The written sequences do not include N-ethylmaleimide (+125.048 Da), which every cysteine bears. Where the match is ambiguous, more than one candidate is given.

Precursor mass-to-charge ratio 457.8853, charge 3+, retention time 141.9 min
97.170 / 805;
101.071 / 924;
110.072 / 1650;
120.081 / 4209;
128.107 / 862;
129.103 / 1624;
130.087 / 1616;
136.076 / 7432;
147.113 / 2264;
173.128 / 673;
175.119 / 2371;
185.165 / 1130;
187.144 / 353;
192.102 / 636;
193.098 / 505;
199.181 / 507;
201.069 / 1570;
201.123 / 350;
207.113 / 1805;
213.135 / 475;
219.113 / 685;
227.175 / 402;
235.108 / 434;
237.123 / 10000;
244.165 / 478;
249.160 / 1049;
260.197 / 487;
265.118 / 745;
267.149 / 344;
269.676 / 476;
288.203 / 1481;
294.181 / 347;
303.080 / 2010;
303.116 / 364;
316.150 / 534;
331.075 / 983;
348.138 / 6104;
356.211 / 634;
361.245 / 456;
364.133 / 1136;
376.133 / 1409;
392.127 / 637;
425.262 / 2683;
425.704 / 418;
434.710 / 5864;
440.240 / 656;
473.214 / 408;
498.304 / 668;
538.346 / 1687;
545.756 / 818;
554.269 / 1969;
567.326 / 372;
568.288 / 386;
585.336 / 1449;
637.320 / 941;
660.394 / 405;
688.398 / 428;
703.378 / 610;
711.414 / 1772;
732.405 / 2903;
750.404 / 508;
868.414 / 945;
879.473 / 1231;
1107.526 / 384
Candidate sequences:
#1 TYCFFSHTIK (very strong)
Modifications: only the fixed ones
Chemical formula: C65H90N14O17S
Theoretical neutral mass: 1370.6329 Da
Matched intensity: 58%
Bond coverage: 8 of 9
Measured neutral mass: 1370.634 Da
Order not shown by the fragments: T1-Y2
Labelled peaks:
mz,ion
110.07,H immonium
120.08,F immonium
129.10,y1-H2O
130.09,y1-NH3
136.08,Y immonium
147.11,y1
207.11,internal FS-CO
235.11,internal FS
237.12,a2
260.20,y2
265.12,b2
348.14,internal CF-CO
361.25,y3
364.13,internal YC-CO
376.13,internal CF
392.13,internal YC
440.24,y7 2+
473.21,internal FSHT
498.30,y4
545.76,y8-NH3 2+
554.27,y8 2+
567.33,y5-H2O
585.34,y5
732.41,y6
879.47,y7
1107.53,y8

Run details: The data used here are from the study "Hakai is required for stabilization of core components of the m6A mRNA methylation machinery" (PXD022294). The analysed material came from Drosophila melanogaster. Enzyme: trypsin. Fragmentation by HCD; spectra measured on Q Exactive Plus.